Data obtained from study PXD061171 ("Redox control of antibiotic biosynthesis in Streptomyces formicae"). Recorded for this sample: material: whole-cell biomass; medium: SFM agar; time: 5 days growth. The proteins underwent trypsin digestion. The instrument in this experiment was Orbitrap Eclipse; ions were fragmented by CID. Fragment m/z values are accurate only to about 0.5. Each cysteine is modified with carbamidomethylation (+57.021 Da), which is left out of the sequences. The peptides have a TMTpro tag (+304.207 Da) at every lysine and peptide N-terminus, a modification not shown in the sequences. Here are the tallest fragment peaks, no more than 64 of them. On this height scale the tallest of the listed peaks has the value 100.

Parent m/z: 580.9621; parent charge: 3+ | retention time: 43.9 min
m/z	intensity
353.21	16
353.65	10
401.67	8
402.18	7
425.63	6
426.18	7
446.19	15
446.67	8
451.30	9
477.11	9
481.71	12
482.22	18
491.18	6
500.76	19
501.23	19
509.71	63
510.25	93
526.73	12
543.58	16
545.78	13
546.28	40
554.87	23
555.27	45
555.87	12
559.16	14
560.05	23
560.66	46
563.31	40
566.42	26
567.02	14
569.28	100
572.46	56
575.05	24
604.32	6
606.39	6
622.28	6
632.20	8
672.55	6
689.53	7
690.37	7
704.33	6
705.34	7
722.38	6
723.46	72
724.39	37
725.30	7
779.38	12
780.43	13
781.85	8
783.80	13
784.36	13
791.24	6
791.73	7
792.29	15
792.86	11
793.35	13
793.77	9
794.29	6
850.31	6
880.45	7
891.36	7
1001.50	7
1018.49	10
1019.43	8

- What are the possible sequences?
  #1 DTTTPAAM(ox)TENLR: 99%

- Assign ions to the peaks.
  y3+ = 402.18; y7++ = 425.63; b6++ = 446.19; b7++ = 482.22; y9++ = 510.25; b8-H2O++ = 546.28; b8++ = 555.27; y10++ = 560.66; precursor-H2O+++ = 575.05; b3-H2O+ = 604.32; b3+ = 622.28; y5+ = 632.20; b4-H2O+ = 705.34; b4+ = 723.46; b4+ 13C = 724.39; y6+ = 779.38; b12++ = 783.80; y7+ = 850.31; b6+ = 891.36; y9-NH3+ = 1001.50; y9+ = 1018.49; y9+ 13C = 1019.43

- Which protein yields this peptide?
  Beta-lactamase (KY5_5681c, A0A291QG68), residues 192 to 204.

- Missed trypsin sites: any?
  No missed cleavages.

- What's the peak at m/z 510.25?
  The signal at m/z 510.25 is annotated y9++: the last 9 residues (PAAMTENLR), charge 2+.

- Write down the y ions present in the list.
  y3, y5, y6, y7, y9 and y10.